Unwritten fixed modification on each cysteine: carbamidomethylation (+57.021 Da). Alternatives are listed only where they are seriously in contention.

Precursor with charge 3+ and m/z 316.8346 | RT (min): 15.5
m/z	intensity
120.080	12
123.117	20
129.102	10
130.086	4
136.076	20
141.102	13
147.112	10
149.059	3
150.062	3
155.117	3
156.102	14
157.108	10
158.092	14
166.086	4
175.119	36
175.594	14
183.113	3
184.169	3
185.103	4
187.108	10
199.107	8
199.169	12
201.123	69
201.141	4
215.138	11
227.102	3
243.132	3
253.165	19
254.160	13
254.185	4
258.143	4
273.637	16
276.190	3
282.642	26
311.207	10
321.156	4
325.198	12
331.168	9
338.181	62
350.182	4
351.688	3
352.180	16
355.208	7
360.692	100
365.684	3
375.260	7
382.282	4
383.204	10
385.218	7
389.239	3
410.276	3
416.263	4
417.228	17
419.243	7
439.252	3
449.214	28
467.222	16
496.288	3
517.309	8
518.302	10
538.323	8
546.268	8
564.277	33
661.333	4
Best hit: DIRPEYR
Match confidence: near certain
Calculated monoisotopic mass: 947.4825 Da; Matched intensity: 62%; Backbone bonds with an ion: 5 of 6; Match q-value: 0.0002; Protein: Nuclear factor 1 A-type (NFIA, Q12857); Position in protein: 82-88
Annotated peaks:
120.080	12	?
123.117	20	?
129.102	10	?
130.086	4	?
136.076	20	immonium Y
141.102	13	?
147.112	10	?
149.059	3	?
150.062	3	?
155.117	3	?
156.102	14	?
157.108	10	y1-H2O
158.092	14	y1-NH3
166.086	4	?
175.119	36	y1
175.594	14	?
183.113	3	?
184.169	3	?
185.103	4	?
187.108	10	?
199.107	8	internal-PE-CO
199.169	12	?
201.123	69	a2
201.141	4	?
215.138	11	?
227.102	3	internal-PE
243.132	3	?
253.165	19	?
254.160	13	internal-RP
254.185	4	?
258.143	4	?
273.637	16	y4-H2O^2+
276.190	3	?
282.642	26	y4^2+
311.207	10	?
321.156	4	y2-NH3
325.198	12	?
331.168	9	?
338.181	62	y2
350.182	4	?
351.688	3	y5-H2O^2+
352.180	16	y5-NH3^2+
355.208	7	?
360.692	100	y5^2+
365.684	3	?
375.260	7	?
382.282	4	?
383.204	10	internal-RPE
385.218	7	b3
389.239	3	?
410.276	3	?
416.263	4	?
417.228	17	?
419.243	7	?
439.252	3	?
449.214	28	y3-H2O
467.222	16	y3
496.288	3	internal-IRPE
517.309	8	?
518.302	10	?
538.323	8	?
546.268	8	y4-H2O
564.277	33	y4
661.333	4	?

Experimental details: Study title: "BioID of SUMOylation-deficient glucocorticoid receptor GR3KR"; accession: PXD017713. Species: Homo sapiens. Recorded for this sample: strain: Flp-In 293 T-REx; material: cells; genotype: BirA*-GR3KR SUMOylation-deficient glucocorticoid receptor (K277,293,703R), tetracycline-inducible; treatment: dexamethasone; time: 6 h; extract: Strep-Tactin biotin pull-down. The sample was digested using trypsin. Fragmentation by HCD; spectra measured on LTQ Orbitrap Elite.